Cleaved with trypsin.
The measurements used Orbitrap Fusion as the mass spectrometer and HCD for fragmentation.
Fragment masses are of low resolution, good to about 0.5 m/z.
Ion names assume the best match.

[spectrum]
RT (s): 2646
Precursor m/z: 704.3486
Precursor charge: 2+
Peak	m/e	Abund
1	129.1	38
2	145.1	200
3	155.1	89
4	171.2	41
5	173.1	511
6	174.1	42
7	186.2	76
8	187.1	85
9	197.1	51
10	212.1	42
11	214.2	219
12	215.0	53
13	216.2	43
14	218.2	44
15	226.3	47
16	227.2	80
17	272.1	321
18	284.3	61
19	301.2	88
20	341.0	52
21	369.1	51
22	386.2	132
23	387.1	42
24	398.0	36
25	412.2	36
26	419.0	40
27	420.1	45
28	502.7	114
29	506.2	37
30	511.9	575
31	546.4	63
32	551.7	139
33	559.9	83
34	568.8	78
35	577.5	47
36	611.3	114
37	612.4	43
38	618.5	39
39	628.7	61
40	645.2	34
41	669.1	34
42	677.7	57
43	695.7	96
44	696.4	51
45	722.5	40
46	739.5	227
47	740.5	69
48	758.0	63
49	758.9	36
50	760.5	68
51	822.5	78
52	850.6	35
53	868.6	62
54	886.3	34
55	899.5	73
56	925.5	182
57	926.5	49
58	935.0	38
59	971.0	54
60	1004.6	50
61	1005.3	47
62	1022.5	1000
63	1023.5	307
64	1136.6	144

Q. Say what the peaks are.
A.
y1-H2O 129.1
a2 145.1
b2-H2O 155.1
b2 173.1
y2-NH3 227.2
b3 272.1
y3 301.2
b4 386.2
b4 isotope 387.1
y10-H2O^2 502.7
y10^2 511.9
y11-H2O^2 559.9
y11^2 568.8
y5 611.3
y5 isotope 612.4
y12^2 618.5
p-H2O^2 695.7
y7 739.5
y7 isotope 740.5
y9 925.5
y10-H2O 1004.6
y10 1022.5
y10 isotope 1023.5
y11 1136.6

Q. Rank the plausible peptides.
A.
1. TAVNPGEGAFYGPK (confidence 0.99)

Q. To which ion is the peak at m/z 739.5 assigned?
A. The annotation at m/z 739.5 is y7, which stands for the last 7 residues (GAFYGPK), charge 1+.

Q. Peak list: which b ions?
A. b2, b3 and b4.

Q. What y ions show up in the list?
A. y3, y5, y7, y9, y10, y11 and y12.